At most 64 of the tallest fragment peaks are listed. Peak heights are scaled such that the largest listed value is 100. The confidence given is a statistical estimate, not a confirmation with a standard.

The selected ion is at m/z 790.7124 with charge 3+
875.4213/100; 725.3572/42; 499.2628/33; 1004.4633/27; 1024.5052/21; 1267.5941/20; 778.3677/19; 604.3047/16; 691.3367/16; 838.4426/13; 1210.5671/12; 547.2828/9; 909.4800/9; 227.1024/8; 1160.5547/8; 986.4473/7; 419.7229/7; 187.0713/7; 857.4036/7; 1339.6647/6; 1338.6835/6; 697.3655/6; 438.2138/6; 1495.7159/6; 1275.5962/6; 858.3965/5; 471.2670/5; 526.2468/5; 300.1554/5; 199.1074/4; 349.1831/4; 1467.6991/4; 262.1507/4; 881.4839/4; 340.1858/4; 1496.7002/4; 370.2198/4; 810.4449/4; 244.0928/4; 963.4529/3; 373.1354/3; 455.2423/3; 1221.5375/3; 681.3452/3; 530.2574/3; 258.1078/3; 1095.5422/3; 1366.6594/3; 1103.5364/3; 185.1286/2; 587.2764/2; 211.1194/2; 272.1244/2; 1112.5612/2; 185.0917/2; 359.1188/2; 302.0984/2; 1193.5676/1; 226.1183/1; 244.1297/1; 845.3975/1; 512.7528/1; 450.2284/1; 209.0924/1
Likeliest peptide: ARAAEPELADADGVEPSSGPTSSR
How sure: very strong, 99%
Elemental formula: C96H156N30O40
Backbone bonds with an ion: 18 of 23
Source protein: Flagellar attachment zone protein (LMXM_33_0680, E9B4N7)
Protein's organism: Leishmania mexicana
Observed mass: 2369.115 Da
Stretches of unproven order: A1-A4, P6-E7, S23-R24
Identified fragments: PS internal at 185.0917, LA internal at 185.1286, AD internal at 187.0713, PT internal at 199.1074, EP-H2O internal at 209.0924, b2-NH3 at 211.1194, EP internal at 227.1024, ADG internal at 244.0928, ADA internal at 258.1078, y2 at 262.1507, AAE internal at 272.1244, LAD internal at 300.1554, DAD internal at 302.0984, PEL internal at 340.1858, y3 at 349.1831, DADG internal at 359.1188, b4 at 370.2198, ADAD internal at 373.1354, b8 2+ at 419.7229, y9 2+ at 438.2138, y4 at 450.2284, b9 2+ at 455.2423, a5 at 471.2670, b5 at 499.2628, b10 2+ at 512.7528, PELAD internal at 526.2468, y5-NH3 at 530.2574, y5 at 547.2828, y6-NH3 at 587.2764, y6 at 604.3047, y7 at 691.3367, a7 at 697.3655, b7 at 725.3572, y8 at 778.3677, a8 at 810.4449, b8 at 838.4426, y9-H2O at 857.4036, y9-NH3 at 858.3965, y9 at 875.4213, a9 at 881.4839, b9 at 909.4800, y10-H2O at 986.4473, y10 at 1004.4633, b10 at 1024.5052, b11 at 1095.5422, y11 at 1103.5364, y12 at 1160.5547, b12 at 1210.5671, b13 at 1267.5941, b14 at 1366.6594

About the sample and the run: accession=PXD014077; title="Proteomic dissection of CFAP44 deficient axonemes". Taxon: Leishmania mexicana MHOM/GT/2001/U1103. Sample conditions: strain: MHOM/GT/2001/U1103 Cas9 T7; material: flagellar skeletons (axonemes) of promastigotes; genotype: parental (Cas9 T7); extract: detergent- and salt-insoluble flagellar skeleton fraction. Digestion protease: trypsin. Tandem mass spectra were obtained on Q Exactive by means of HCD fragmentation.